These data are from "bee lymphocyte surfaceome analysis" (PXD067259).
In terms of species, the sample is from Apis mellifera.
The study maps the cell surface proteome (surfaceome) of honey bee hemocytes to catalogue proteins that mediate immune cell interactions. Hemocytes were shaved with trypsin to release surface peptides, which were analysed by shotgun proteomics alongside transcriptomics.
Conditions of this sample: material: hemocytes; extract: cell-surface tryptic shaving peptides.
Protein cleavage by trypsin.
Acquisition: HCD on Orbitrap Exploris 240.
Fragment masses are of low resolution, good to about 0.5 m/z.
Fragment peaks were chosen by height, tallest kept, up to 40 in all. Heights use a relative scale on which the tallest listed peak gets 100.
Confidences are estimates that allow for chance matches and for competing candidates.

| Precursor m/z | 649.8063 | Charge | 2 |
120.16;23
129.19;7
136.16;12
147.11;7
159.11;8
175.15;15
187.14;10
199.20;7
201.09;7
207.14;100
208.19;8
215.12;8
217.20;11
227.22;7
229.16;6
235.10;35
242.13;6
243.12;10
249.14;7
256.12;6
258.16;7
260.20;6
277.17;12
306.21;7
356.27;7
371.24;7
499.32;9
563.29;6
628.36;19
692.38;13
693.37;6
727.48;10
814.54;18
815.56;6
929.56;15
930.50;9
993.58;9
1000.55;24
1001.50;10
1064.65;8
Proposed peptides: {"SFADSVEQLM[+15.9949]R": "99%"}
Modified residues: oxidation on M10; Precursor mass error: +0.6 ppm; Backbone bonds with an ion: 5 of 10; Taxon: Apis mellifera; Termini: one end was not made by the enzyme; Residues whose order the peaks leave open: S1-F2, D4-V6, Q8-M10
Ion assignments: 120.16 is immonium F, 175.15 is y1, 207.14 is a2, 217.20 is b2-H2O, 235.10 is b2, 306.21 is b3, 563.29 is y4, 692.38 is y5, 693.37 is y5 M+1, 993.58 is y8, 1064.65 is y9